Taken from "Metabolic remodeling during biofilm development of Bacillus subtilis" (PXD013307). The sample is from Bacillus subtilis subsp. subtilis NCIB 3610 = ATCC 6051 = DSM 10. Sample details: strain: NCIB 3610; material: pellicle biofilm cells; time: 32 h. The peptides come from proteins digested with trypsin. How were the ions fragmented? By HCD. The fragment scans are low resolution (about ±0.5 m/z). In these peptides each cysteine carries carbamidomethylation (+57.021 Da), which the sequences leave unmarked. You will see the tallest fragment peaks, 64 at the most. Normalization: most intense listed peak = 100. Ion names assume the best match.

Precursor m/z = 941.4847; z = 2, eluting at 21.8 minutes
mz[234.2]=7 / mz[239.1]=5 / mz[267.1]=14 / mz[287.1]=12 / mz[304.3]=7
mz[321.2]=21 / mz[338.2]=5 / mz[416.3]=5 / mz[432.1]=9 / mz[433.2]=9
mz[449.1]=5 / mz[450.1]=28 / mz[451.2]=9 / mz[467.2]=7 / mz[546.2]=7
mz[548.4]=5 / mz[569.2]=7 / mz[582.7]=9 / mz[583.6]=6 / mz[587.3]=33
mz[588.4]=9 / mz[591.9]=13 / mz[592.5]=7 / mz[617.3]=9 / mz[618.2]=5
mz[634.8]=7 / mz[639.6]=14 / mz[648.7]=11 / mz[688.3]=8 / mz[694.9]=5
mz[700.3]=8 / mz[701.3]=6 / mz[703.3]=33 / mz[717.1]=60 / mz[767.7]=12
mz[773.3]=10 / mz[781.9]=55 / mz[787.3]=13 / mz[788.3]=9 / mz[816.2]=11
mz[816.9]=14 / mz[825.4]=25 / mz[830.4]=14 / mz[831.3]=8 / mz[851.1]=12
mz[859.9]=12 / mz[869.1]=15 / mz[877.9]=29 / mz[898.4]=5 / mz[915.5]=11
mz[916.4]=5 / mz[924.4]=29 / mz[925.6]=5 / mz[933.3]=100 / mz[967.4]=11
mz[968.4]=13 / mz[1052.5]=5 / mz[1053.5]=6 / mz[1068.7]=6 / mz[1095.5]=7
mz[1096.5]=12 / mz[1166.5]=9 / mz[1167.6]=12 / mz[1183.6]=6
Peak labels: 234.2: y2; 287.1: b2-NH3; 321.2: y3; 432.1: y4-H2O; 433.2: b3; 450.1: y4; 451.2: y4 13C; 546.2: b4; 569.2: y5-H2O; 587.3: y5; 588.4: y5 13C; 591.9: b10 2+; 617.3: b5; 688.3: a6; 700.3: y6; 717.1: b12 2+; 787.3: y7; 830.4: b7; 831.3: b7 13C; 898.4: y8-NH3; 915.5: y8; 916.4: y8 13C; 933.3: precursor-NH3 2+; 967.4: b8; 1052.5: y9; 1095.5: b9; 1166.5: y10
Interpretation: FRELAVNHQSLHESSK
Estimated confidence: 99%
Next best: none close
Calculated monoisotopic mass: 1880.9493 Da
Intensity explained: 49%
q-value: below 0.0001
From protein: Uncharacterized protein YxbC (yxbC, P46327)
Protein's organism: Bacillus subtilis
Order taken from the database: F1-E3, S15-K16